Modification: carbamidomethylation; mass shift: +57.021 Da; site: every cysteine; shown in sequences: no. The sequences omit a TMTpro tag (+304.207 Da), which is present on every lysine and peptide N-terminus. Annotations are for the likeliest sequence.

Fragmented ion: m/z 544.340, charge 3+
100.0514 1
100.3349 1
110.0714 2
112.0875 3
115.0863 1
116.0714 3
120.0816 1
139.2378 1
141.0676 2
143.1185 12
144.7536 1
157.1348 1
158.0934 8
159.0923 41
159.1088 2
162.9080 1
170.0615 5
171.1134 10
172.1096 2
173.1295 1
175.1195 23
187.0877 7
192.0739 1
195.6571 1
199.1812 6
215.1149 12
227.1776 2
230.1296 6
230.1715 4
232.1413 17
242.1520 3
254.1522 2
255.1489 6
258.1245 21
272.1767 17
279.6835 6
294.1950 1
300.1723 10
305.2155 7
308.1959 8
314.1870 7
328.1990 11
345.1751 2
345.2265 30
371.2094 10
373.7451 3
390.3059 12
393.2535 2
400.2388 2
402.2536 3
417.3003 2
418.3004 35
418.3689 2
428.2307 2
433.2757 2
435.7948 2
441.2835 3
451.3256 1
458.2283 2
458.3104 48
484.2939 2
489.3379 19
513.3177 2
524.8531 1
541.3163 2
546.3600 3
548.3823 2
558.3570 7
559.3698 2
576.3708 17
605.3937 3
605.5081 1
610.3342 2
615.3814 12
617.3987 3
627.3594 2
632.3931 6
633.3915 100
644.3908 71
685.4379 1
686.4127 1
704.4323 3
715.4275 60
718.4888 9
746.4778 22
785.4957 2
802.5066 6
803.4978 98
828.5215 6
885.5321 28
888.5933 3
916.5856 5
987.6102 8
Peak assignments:
| m/z | ion |
|---|---|
| 175.1195 | y1 +R |
| 232.1413 | y2 +G |
| 345.2265 | y3 +I |
| 458.3104 | y4 +I |
| 644.3908 | y5 +W |
| 715.4275 | y6 +A |
| 885.5321 | y8 +GL |
| 418.3004 | b1 +I |
| 489.3379 | b2 +A |
| 576.3708 | b3 +S |
| 633.3915 | b4 +G |
| 746.4778 | b5 +L |
| 803.4978 | b6 +G |
| 916.5856 | b7 +L |
| 158.0934 | y1-NH3 |
| 215.1149 | y2-NH3 |
| 328.1990 | y3-NH3 |
| 441.2835 | y4-NH3 |
| 627.3594 | y5-NH3 |
| 314.1870 | y5-NH3 2+ |
| 558.3570 | b3-H2O |
| 615.3814 | b4-H2O |
| 390.3059 | a1 |
| 605.3937 | a4 |
| 888.5933 | a7 |
| 143.1185 | internal GL-CO |
| 171.1134 | internal GL |
| 199.1812 | internal II-CO |
| 227.1776 | internal II |
| 230.1296 | internal AW-CO |
| 242.1520 | internal GLA |
| 258.1245 | internal AW |
| 272.1767 | internal WI-CO |
| 300.1723 | internal WI |
| 371.2094 | internal LAW |
| 428.2307 | internal GLAW |
| 484.2939 | internal LAWI |
| 112.0875 | immonium R-NH3 |
| 159.0923 | immonium W |
| 305.2155 | cleaved tag |
Proposed sequence: IASGLGLAWIIGR, probability 0.99
Elemental formula: C70[13C]7H128N18[15N]2O18
Theoretical neutral mass: 1629.9891 Da
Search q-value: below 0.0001
Source protein: Glutathione S-transferase 3, mitochondrial (Mgst3, Q9CPU4)
Location: 85-97
Neutral mass: 1629.998 Da
Residues the ladder does not order: none

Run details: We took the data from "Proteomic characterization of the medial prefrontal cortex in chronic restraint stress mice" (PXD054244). The sample analysed here came from Mus musculus. Sample conditions: material: medial prefrontal cortex. The protease here was trypsin. The peptides were measured on Orbitrap Fusion Lumos.